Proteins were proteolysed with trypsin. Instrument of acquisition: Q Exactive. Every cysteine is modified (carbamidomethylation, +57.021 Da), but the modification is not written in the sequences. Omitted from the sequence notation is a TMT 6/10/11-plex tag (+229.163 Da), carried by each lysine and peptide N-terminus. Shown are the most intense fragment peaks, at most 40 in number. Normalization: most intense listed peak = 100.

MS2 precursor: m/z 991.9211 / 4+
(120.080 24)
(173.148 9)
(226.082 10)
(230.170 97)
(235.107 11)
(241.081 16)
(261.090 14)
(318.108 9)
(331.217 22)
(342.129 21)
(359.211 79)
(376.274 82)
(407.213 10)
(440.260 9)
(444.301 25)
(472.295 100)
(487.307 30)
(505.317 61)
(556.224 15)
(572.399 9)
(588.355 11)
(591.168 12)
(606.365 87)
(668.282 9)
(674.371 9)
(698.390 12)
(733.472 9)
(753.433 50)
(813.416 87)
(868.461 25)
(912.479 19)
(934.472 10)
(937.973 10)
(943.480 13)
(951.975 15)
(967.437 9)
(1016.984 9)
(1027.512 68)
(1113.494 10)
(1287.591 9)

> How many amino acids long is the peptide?
26 residues in total.

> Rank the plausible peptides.
EIPEDVDMEEEKES(ph)EDS(ph)DEENDFTEK
Posterior probability: 99%

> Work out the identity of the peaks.
376.274  y1
505.317  y2
606.365  y3
753.433  y4
868.461  y5
359.211  b1
472.295  b2
698.390  b4
813.416  b5
912.479  b6
1027.512  b7
1287.591  b9
951.975  b12^2+
487.307  y2-H2O
588.355  y3-H2O
331.217  a1
444.301  a2
261.090  internal ME
342.129  internal PED
556.224  internal PEDVD
120.080  immonium F
230.170  whole tag

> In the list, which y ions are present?
y1, y2, y3, y4 and y5.

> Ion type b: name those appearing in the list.
b1, b2, b4, b5, b6, b7, b9 and b12.

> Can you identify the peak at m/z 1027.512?
The peak at m/z 1027.512 belongs to b7, i.e. the first 7 residues (EIPEDVD), charge 1+.